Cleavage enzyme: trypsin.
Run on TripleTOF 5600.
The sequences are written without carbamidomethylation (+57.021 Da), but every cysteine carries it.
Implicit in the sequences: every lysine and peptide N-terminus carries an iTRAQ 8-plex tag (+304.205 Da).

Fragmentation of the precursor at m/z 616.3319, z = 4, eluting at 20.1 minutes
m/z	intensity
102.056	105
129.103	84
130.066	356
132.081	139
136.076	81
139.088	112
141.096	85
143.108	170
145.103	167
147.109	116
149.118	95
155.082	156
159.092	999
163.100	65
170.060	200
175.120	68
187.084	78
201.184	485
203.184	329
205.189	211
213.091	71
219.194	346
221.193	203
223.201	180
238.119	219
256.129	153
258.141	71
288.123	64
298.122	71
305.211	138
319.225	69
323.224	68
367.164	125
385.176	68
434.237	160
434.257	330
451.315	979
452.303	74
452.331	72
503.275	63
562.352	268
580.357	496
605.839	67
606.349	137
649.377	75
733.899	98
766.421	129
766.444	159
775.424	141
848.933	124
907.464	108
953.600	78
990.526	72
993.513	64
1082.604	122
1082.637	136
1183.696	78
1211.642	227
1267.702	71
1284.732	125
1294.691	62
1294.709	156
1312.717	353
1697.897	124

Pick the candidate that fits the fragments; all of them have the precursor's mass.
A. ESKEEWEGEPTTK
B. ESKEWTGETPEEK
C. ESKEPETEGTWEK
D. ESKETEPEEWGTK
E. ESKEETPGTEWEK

E fits best. b and y ions matched to peaks: 5 for A, 5 for B, 7 for C, 6 for D and 10 for E.

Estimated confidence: 99%
Matched peaks:
- 102.056: imm(E)
- 155.082: int. PG
- 159.092: imm(W)
- 238.119: int. TPG-H2O
- 256.129: int. TPG
- 305.211: whole tag
- 434.257: b1+
- 451.315: y1+
- 503.275: b2-H2O+
- 562.352: y2-H2O+
- 580.357: y2+
- 606.349: b5++
- 733.899: b8++
- 766.444: y3+
- 775.424: b9-H2O++
- 848.933: b10++
- 953.600: b3+
- 1082.637: b4+
- 1284.732: a6+
- 1294.709: b6-H2O+
- 1312.717: b6+